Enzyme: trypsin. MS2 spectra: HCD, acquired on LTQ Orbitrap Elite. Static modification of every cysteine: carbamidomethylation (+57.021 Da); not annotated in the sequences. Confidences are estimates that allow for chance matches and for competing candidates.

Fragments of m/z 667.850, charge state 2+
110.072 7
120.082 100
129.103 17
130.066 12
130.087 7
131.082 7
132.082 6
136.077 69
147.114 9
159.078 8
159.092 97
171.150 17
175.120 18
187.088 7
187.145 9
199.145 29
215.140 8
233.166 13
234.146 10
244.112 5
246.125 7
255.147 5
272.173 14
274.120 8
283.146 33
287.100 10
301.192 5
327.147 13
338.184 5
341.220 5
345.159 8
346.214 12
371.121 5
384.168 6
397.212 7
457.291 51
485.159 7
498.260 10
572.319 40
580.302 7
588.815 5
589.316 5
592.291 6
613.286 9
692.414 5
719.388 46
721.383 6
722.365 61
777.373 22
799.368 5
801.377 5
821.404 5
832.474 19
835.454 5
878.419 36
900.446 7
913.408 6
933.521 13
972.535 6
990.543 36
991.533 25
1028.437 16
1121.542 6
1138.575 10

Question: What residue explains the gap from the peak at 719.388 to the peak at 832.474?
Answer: Gap: 113.086 | Match: leucine or isoleucine (L/I) | Residue mass: 113.084

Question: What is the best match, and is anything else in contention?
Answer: ASWGTLFN[Deamidated]GKPR (prob. 99%)

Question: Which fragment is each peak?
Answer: 175.120 (y1), 272.173 (y2), 457.291 (y4), 572.319 (y5), 719.388 (y6), 832.474 (y7), 933.521 (y8), 990.543 (y9), 588.815 (y10++), 159.078 (b2), 345.159 (b3), 255.147 (y2-NH3), 972.535 (y9-H2O), 580.302 (y10-NH3++), 327.147 (b3-H2O), 384.168 (b4-H2O), 131.082 (a2), 187.145 (internal TL-CO), 215.140 (internal TL), 244.112 (internal WG), 246.125 (internal SW-CO), 274.120 (internal SW), 120.082 (F immonium), 159.092 (W immonium), 589.316 (y10++ isotope)